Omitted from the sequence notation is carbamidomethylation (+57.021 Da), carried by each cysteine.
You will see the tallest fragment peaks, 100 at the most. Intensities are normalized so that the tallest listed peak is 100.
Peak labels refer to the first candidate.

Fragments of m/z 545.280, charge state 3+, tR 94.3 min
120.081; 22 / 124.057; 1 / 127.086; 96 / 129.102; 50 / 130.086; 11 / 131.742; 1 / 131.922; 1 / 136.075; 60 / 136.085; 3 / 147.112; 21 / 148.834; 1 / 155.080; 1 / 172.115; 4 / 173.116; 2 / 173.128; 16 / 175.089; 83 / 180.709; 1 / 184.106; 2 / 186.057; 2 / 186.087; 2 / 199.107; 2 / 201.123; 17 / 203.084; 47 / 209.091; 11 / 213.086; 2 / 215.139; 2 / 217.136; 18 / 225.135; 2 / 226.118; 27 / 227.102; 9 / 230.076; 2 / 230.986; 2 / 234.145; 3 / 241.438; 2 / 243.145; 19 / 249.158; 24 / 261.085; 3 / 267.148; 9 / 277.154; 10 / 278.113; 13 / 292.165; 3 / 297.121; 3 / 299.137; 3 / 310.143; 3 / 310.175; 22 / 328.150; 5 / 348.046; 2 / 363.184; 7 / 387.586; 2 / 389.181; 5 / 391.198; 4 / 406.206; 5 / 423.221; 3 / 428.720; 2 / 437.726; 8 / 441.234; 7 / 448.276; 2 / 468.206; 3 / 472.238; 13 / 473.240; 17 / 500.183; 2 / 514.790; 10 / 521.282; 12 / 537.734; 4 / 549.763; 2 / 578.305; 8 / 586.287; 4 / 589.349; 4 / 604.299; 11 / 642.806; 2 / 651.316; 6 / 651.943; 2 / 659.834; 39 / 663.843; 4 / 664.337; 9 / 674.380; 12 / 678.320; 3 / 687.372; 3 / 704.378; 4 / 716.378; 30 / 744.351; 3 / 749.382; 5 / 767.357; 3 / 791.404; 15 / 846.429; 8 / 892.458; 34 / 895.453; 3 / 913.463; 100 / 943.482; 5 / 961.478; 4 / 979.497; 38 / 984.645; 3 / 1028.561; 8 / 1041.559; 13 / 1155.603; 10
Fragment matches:
y1 +K	147.112
y2 +Y	310.175
y3 +Y	473.240
y5 +TI	687.372
y7 +PE	913.463
y8 +K	1041.559
y8 2+	521.282
y9 +N	1155.603
y9 2+	578.305
y10 2+ +Y	659.834
y11 2+ +I	716.378
b2 +AM	203.084
y1-H2O	129.102
y1-NH3	130.086
y2-H2O	292.165
y7-H2O	895.453
y10-NH3 2+	651.316
a2	175.089
internal PE-CO	199.107
internal PE-H2O	209.091
internal TI	215.139
internal PE	227.102
internal NK	243.145
internal IY-CO	249.158
internal IY	277.154
internal YN	278.113
internal PET	328.150
internal IYN	391.198
internal YNK	406.206
internal PETI	441.234
internal PETIY	604.299
internal PETIYY	767.357
immonium Y	136.075
First choice: AMIYNKPETIYYK
Est. probability: 99%
Mods: none; Elemental formula: C77H116N16O21S; Cleavages seen: 9 of 12; Taxon: Homo sapiens; Observed mass: 1632.818 Da; Order not shown by the fragments: A1-M2, P7-E8, T9-I10

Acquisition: Organism of origin: Homo sapiens. Fragmentation = HCD.